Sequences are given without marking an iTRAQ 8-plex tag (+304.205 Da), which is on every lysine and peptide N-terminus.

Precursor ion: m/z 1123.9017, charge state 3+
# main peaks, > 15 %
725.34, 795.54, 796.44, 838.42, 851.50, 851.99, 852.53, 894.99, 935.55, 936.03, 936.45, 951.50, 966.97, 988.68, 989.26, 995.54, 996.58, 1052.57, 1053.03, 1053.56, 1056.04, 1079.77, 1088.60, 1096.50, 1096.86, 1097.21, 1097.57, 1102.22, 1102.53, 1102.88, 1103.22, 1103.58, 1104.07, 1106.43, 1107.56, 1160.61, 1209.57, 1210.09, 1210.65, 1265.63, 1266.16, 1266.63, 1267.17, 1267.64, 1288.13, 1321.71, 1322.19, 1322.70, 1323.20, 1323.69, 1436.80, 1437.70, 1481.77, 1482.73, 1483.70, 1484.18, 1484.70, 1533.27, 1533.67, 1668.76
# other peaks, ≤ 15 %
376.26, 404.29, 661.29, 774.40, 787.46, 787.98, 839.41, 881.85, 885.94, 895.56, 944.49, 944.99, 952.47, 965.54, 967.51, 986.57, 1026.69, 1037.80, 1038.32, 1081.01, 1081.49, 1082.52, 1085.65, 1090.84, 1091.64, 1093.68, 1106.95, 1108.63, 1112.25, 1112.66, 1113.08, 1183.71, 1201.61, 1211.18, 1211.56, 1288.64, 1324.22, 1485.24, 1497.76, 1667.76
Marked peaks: 376.26 is y3+ | 725.34 is y6+ | 838.42 is y7+ | 951.50 is y8+ | 1265.63 is y11+ | 1481.77 is y13+ | 1667.76 is y15+ | 967.51 is y17++ | 1288.13 is y23++ | 1483.70 is y26++ | 404.29 is b1+ | 795.54 is b4+ | 1436.80 is b10+ | 787.46 is b11++ | 851.99 is b12++ | 895.56 is b13++ | 944.99 is b14++ | 1053.03 is b16++ | 1160.61 is b18++ | 1210.09 is b19++ | 1266.63 is b20++ | 1323.20 is b21++ | 1497.76 is b24++ | 936.03 is b14-H2O++ | 986.57 is b15-H2O++ | 995.54 is b6+ or b15++ | 839.41 is y7+ 13C | 952.47 is y8+ 13C | 1437.70 is b10+ 13C | 1482.73 is y13+ 13C
Proposed sequence: VLYDAEISQIHQ[+0.9840]SVTDTNVILSM[+15.9949]DNSR, 65%; or VLYDAEISQ[+0.9840]IHQSVTDTNVILSM[+15.9949]DNSR, 15%; or VLYDAEISQIHQSVTDTN[+0.9840]VILSM[+15.9949]DNSR, 10%
Protein: Keratin, type II cytoskeletal 2 epidermal (KRT2, P35908); Position in protein: 315-341; Organism: Homo sapiens; Precursor neutral mass: 3368.683 Da

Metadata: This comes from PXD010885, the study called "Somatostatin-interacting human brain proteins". Sample origin: Homo sapiens. The sample: material: brain frontal lobe extract; clinical group: non-dementia postmortem; extract: streptavidin affinity capture eluate with biotinylated somatostatin peptide baits; mixed baits: SST28, SST14, SST14Δ7–10 control. Protease: trypsin. How were the spectra acquired? On Orbitrap Fusion ETD, using CID. The fragment scans are low resolution (about ±0.5 m/z).